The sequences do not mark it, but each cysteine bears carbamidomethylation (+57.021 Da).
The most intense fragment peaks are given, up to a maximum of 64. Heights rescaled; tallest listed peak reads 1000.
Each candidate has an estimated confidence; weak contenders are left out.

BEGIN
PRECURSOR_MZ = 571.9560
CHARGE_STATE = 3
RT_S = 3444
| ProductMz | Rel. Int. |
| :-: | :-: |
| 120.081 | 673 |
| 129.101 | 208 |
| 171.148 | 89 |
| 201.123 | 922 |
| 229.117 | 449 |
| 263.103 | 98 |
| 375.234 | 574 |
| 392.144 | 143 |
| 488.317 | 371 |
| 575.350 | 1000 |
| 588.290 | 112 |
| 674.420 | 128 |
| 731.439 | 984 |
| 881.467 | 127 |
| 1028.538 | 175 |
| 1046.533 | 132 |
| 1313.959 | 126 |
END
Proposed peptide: FDEFMEALGVSLVTR - near certain, 99%
Calculated monoisotopic mass: 1712.8444 Da; Species: Nezara viridula; Stretches of unproven order: F1-D2, F4-L8, V13-R15
What each peak is: 375.234 [y3]; 488.317 [y4]; 575.350 [y5]; 674.420 [y6]; 731.439 [y7]; 263.103 [b2]; 392.144 [b3]; 201.123 [internal-SL]; 120.081 [Imm-F]

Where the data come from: The analysed material came from Nezara viridula. Sample conditions: material: salivary glands; sex and stage: mature female; extract: soluble protein extract, trypsin digest. Digest: trypsin. The instrument used was Q Exactive Plus.